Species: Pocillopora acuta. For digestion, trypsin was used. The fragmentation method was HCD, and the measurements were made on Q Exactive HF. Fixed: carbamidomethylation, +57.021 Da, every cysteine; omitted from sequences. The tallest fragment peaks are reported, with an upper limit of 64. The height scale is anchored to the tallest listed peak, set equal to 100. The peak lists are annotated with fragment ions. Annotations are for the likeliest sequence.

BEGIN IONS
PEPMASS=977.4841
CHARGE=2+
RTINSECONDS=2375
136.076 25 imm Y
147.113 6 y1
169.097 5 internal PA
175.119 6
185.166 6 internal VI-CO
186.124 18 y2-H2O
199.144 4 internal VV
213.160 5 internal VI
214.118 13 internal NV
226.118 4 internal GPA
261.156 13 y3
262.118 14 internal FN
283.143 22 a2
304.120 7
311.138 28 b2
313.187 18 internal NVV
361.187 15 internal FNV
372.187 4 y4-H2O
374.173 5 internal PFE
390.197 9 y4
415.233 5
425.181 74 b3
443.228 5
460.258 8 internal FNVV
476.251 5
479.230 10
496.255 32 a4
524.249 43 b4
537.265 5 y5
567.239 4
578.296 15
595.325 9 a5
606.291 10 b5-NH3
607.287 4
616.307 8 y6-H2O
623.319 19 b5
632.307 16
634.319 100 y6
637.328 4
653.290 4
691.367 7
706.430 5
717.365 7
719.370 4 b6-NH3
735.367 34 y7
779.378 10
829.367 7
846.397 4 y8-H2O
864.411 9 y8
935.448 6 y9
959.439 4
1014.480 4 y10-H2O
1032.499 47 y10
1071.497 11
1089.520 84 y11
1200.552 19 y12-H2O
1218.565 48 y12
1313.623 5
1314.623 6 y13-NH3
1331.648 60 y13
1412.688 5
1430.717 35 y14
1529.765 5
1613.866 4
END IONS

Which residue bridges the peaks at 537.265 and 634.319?
Subtraction gives 97.054, which matches the residue mass of proline (P) (97.053).

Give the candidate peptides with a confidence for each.
YFNVVIEGPAETPFEGGK, 0.99

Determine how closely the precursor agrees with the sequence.
Taking 977.4833 as the calculated m/z, the error equals +0.8 ppm.

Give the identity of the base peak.
At m/z 634.319: y6, corresponding to the last 6 residues (PFEGGK), charge 1+.

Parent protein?
UBC core domain-containing protein (pdam_00010941, A0A3M6UGY3, Pocillopora damicornis), residues 35 to 52.

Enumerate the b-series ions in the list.
b2, b3, b4 and b5.